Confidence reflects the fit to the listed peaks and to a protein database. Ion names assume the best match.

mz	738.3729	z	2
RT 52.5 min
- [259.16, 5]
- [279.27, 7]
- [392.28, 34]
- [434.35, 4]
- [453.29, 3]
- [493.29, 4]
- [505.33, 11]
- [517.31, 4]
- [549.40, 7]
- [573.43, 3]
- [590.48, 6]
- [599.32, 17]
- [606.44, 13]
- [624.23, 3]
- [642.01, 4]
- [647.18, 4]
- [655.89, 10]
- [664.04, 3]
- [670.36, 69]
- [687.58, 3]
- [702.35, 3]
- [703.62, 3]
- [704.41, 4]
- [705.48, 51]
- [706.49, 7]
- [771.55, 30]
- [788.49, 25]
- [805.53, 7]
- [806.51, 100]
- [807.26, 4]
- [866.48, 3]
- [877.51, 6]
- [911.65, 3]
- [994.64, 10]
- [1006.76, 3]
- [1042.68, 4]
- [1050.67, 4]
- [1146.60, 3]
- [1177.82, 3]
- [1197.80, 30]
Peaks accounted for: 279.27 y(2) | 573.43 y(4) | 670.36 y(5) | 771.55 y(6) | 1042.68 y(9) | 434.35 b(1) | 549.40 b(2) | 606.44 b(3) | 705.48 b(4) | 806.51 b(5) | 1050.67 b(7) | 1197.80 b(8) | 687.58 b(4)-18 | 788.49 b(5)-18 | 706.49 b(4) iso1
Suggested sequence: [iTRAQ8plex]-EDGVTPFM[Oxidation]IF [near certain, 98%]
Modified residues: an iTRAQ 8-plex tag on the N-terminus and oxidation on M8 | Molecular formula: C61[13C]7H102N13[15N]O20S | Mass error: -0.6 ppm | Share of listed intensity explained: 69% | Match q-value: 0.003 | Order taken from the database: I9-F10

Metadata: The analysed material came from Rattus rattus. Sample conditions: material: INS-1E insulinoma cells; strain: INS-1E. Proteolysis was carried out with trypsin. MS instrument: LTQ Orbitrap Velos | fragmentation: CID. Fragment m/z values are accurate only to about 0.5.